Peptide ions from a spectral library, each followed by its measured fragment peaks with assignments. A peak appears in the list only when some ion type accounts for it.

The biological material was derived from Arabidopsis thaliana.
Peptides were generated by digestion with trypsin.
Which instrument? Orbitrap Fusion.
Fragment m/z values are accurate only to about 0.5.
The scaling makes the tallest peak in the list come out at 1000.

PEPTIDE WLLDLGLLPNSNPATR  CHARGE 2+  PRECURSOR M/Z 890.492
258.29 ... 33 (y_2-H2O)
272.17 ... 254 (a_2)
276.23 ... 28 (y_2)
300.14 ... 207 (b_2)
413.41 ... 67 (b_3)
444.29 ... 40 (y_4)
528.33 ... 83 (b_4)
529.36 ... 36 (b_4+i)
641.55 ... 39 (b_5)
698.45 ... 65 (b_6)
759.50 ... 53 (y_7)
793.44 ... 50 (b_7-H2O)
811.56 ... 80 (b_7)
812.48 ... 42 (b_7+i)
838.38 ... 25 (y_8-H2O)
839.50 ... 48 (y_8-NH3)
856.42 ... 1000 (y_8)
857.45 ... 272 (y_8+i)
924.67 ... 29 (b_8)
952.56 ... 26 (y_9-NH3)
969.57 ... 355 (y_9)
970.51 ... 106 (y_9+i)
1003.65 ... 24 (b_9-H2O)
1082.69 ... 105 (y_10)
1083.64 ... 54 (y_10+i)
1139.68 ... 463 (y_11)
1140.59 ... 171 (y_11+i)
1252.69 ... 62 (y_12)
1253.83 ... 33 (y_12+i)
1367.88 ... 129 (y_13)
1368.73 ... 74 (y_13+i)
1480.88 ... 95 (y_14)
1481.77 ... 64 (y_14+i)
Chance of being right: 99%